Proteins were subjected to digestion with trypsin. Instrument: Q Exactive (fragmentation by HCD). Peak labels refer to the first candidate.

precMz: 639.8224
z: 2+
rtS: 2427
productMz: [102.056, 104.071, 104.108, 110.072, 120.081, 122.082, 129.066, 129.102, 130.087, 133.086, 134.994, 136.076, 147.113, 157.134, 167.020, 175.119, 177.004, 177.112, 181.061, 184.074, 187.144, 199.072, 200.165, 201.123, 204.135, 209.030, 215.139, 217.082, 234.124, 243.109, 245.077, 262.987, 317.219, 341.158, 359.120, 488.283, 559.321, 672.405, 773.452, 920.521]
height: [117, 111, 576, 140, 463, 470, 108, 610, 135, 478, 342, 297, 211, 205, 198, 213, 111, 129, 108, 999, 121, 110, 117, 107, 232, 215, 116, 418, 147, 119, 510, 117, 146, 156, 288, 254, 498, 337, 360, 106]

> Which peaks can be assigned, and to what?
129.102 (y_1-H2O), 245.077 (b_2), 559.321 (y_6), 120.081 (immonium F), 217.082 (a_2), 773.452 (y_8), 672.405 (y_7), 359.120 (b_3), 488.283 (y_5), 204.135 (y_2), 147.113 (y_1), 317.219 (y_3), 130.087 (y_1-NH3), 243.109 (int(AGN)), 102.056 (immonium E), 920.521 (y_9)

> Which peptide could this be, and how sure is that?
DENFTIAGNLGK, probability 99%

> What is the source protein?
Spectrin beta chain (BOX15_Mlig013263g1, A0A267FG89), residues 1971 to 1982; the same sequence is also encoded elsewhere (other genes: 5).

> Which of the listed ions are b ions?
b2 and b3.

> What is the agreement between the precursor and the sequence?
The m/z should be 639.8199 in theory, so the error is +4.0 ppm.